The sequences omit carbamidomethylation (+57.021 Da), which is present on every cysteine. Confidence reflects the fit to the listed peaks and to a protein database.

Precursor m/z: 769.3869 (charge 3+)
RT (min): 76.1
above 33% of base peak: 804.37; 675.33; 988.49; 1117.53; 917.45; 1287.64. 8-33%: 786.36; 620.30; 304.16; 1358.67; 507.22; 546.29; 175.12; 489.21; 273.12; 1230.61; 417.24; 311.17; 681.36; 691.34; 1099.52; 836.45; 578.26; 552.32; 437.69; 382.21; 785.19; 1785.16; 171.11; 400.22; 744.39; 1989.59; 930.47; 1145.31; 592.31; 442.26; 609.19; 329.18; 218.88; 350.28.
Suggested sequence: GSQYAIAGTVAGLEALEEEIER [99%]
PTMs: none; Elemental formula: C99H160N26O37; Precursor mass error: -2.1 ppm; Matched intensity: 81%; Bond coverage: 16 of 21; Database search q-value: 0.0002; Protein match: Fatty acid synthase (MSMEI_4637, I7GCU8); Location: 1539-1560; Measured neutral mass: 2305.139 Da; Stretches of unproven order: G1-Q3, Y4-A5, G8-V10
Peak annotations:
  171.11 int. VA
  175.12 y1
  273.12 b3
  304.16 y2
  329.18 int. AGTV
  400.22 y3-NH3
  417.24 y3
  489.21 b5-H2O
  507.22 b5
  546.29 y4
  592.31 a6
  620.30 b6
  675.33 y5
  691.34 b7
  786.36 y6-H2O
  804.37 y6
  917.45 y7
  930.47 b10-H2O
  988.49 y8
  1099.52 y9-H2O
  1117.53 y9
  1230.61 y10
  1287.64 y11
  1358.67 y12

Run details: This sample is of Mycolicibacterium smegmatis origin. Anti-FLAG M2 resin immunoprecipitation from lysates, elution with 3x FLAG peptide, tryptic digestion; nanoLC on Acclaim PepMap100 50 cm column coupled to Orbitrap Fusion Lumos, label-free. Recorded for this sample: material: cells; genotype: CarD-FLAG; treatment: anhydrotetracycline induction; dose: 1 ng/mL anhydrotetracycline; time: exponential phase (6 h); medium: Middlebrook 7H9 with 0.2% glycerol and 0.05% Tween 80; extract: anti-FLAG immunoprecipitation eluate. Digestion enzyme: trypsin. Instrument: Orbitrap Fusion Lumos (fragmentation by HCD).